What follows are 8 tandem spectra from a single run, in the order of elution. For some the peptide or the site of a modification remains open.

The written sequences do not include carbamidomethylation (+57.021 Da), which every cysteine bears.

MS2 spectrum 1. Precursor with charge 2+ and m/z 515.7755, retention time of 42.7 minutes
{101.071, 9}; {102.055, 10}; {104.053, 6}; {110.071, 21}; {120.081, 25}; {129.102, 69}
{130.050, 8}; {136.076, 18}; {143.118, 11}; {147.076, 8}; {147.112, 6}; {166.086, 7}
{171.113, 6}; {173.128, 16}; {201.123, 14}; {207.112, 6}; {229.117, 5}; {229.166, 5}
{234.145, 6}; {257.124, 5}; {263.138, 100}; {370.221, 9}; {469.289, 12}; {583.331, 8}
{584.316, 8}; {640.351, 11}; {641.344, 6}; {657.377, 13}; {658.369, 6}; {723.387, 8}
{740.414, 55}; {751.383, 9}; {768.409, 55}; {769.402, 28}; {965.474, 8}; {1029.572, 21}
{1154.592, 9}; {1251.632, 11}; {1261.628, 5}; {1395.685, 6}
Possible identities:
  RNVVNGQPF [95%]
Mods: none
Explained peaks: {"263.14": "y2", "768.41": "b7", "740.41": "a7", "120.08": "Imm-F", "469.29": "b4", "640.35": "b6", "370.22": "b3", "751.38": "b7-NH3", "101.07": "Imm-Q", "583.33": "b5", "166.09": "y1"}

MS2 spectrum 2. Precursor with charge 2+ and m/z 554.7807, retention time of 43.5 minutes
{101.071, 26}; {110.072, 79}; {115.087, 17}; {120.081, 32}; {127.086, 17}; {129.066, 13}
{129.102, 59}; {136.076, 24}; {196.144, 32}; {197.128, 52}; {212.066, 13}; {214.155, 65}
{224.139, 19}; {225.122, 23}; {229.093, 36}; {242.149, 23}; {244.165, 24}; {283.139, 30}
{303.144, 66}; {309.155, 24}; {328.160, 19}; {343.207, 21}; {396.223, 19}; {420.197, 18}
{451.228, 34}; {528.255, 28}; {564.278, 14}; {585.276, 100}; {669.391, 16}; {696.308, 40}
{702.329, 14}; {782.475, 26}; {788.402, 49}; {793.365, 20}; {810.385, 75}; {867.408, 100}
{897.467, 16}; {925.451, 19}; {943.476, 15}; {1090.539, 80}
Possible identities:
  QLGPQGPQHF [99%]
Mods: none | From protein: Gastrin (Gast, P48757)
Explained peaks: {"585.28": "y5", "867.41": "y8", "110.07": "Imm-H", "810.39": "y7", "303.14": "y2", "214.16": "a2", "788.40": "b8-H2O", "696.31": "y6-NH3", "120.08": "Imm-F", "283.14": "int(GPQ)", "528.26": "y4", "101.07": "a1", "242.15": "b2", "225.12": "b2-NH3", "793.37": "y7-NH3", "224.14": "b2-H2O", "396.22": "b4", "420.20": "int(GPQH)", "943.48": "b9", "564.28": "b6-NH3"}

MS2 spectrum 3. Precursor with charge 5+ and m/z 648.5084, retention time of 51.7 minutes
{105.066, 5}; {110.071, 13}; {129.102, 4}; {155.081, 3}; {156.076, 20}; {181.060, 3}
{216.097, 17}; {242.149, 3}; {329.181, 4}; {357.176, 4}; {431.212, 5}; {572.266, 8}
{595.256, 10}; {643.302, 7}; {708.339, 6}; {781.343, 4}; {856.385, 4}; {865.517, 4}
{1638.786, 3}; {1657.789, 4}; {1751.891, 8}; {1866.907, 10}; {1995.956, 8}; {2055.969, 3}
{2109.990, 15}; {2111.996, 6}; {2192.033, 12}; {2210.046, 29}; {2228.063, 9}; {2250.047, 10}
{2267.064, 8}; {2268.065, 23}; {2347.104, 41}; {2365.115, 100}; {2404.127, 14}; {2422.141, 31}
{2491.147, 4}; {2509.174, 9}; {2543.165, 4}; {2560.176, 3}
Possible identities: no confident match

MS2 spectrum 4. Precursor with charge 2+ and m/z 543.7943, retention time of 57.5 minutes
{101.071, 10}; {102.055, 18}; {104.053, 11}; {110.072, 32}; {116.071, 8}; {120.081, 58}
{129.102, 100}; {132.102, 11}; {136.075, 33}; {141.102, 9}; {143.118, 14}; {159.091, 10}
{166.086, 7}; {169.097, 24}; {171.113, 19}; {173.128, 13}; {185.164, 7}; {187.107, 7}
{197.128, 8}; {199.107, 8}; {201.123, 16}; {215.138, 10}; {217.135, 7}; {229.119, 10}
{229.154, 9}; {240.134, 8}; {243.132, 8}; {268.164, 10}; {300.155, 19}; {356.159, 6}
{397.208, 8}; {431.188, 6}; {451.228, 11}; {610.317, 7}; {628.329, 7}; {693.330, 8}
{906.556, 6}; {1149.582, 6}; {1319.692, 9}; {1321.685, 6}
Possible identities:
  LGELGSAVNNL [90%]
Mods: none | From protein: BPI fold-containing family A member 2 (Bpifa2, P07743)
Explained peaks: {"300.16": "b3", "171.11": "b2", "102.06": "Imm-E", "143.12": "a2", "132.10": "y1", "229.12": "y2-NH3", "610.32": "b7-H2O", "628.33": "b7"}

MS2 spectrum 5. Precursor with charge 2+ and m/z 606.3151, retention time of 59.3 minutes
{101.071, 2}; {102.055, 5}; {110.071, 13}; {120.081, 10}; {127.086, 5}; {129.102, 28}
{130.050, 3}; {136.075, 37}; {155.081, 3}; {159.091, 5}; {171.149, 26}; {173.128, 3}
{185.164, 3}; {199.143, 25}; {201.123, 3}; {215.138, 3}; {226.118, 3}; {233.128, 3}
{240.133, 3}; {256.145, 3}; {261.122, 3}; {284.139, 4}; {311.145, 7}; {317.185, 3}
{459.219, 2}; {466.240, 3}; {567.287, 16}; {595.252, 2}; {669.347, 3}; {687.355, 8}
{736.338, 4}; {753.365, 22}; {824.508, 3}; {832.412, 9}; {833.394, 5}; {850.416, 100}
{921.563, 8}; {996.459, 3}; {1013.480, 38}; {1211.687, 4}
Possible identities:
  VVYPWTQRY [98%]
Mods: none
Explained peaks: {"850.42": "y6", "1013.48": "y7", "136.08": "Imm-Y", "171.15": "a2", "199.14": "b2", "753.37": "y5", "567.29": "y4", "832.41": "y6-H2O", "159.09": "Imm-W", "833.39": "y6-NH3", "284.14": "int(PW)", "736.34": "y5-NH3", "233.13": "int(YP-CO)", "256.15": "int(PW-CO)", "996.46": "y7-NH3", "261.12": "int(YP)", "466.24": "y3", "669.35": "int(PWTQR)", "101.07": "Imm-Q"}

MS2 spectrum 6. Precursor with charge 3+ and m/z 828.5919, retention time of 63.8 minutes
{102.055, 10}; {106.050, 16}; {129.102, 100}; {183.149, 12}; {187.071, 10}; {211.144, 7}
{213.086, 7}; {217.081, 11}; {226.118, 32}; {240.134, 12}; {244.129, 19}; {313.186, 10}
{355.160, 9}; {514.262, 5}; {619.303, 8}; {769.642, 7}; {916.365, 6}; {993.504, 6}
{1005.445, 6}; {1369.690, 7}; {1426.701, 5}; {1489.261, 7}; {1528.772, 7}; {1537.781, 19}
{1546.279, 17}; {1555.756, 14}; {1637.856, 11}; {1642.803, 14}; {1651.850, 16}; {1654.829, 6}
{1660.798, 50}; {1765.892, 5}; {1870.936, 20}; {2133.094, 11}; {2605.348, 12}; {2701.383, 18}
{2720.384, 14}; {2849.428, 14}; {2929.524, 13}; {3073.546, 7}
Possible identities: no confident match

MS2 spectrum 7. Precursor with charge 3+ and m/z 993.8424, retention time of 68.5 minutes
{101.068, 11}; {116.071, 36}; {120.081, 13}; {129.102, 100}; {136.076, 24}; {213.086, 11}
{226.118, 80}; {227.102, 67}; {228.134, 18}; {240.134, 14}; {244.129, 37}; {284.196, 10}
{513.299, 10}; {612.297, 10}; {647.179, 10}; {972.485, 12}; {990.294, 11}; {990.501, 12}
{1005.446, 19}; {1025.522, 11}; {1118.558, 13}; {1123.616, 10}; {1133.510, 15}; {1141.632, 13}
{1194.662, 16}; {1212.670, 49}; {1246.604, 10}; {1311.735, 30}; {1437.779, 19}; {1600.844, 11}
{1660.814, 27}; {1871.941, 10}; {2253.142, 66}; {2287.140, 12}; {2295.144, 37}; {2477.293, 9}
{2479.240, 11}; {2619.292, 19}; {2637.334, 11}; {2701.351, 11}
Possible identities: unknown

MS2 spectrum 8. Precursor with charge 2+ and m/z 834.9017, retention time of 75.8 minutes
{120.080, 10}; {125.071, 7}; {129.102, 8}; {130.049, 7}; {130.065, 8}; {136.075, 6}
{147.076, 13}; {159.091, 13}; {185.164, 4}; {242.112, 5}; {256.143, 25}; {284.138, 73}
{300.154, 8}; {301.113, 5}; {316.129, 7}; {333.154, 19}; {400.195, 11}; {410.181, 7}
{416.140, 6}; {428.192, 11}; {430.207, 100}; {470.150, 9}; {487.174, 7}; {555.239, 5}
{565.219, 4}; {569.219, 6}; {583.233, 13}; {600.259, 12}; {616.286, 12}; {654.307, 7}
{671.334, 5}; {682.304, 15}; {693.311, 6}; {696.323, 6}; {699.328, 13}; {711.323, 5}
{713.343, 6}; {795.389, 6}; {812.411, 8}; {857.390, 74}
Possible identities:
  IVNGEDAIPGSWPWQ [90%]
Mods: none | From protein: Chymotrypsinogen B (Ctrb1, Q9CR35)
Explained peaks: {"430.21": "y3", "857.39": "y7", "284.14": "int(WP)", "256.14": "int(WP-CO)", "333.15": "y2", "682.30": "b7-NH3", "147.08": "y1", "699.33": "b7", "159.09": "Imm-W", "616.29": "y4", "428.19": "int(PGSW)", "812.41": "b8", "300.15": "int(DAI)", "130.05": "y1-NH3", "316.13": "y2-NH3", "795.39": "b8-NH3", "416.14": "int(NGED)", "242.11": "int(PGS)", "711.32": "int(PGSWPW)", "301.11": "int(NGE)", "671.33": "a7", "185.16": "a2"}

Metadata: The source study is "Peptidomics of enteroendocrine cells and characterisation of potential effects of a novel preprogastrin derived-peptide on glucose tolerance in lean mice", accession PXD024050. In terms of species, the sample is from Mus musculus. Peptidomics of mouse enteroendocrine cells (FACS-purified NeuroD1/YFP-positive cells), gastrointestinal tissue and primary intestinal culture supernatants to identify novel gut-derived peptides. Designs include regional comparison along the gut, basal versus forskolin/IBMX/glucose-stimulated secretion, and lean versus high fat diet-fed mice. Selected candidate peptides were then tested in vivo for effects on glucose tolerance. FACS-sorted cells or tissue homogenised in 6 M guanidine HCl, 80% acetonitrile precipitation, HLB µElution SPE, reduction and alkylation; nano-flow LC-MS/MS on Q Exactive Plus, data-dependent acquisition, PEAKS identification. No enzymatic digestion preceded the measurement of these peptides.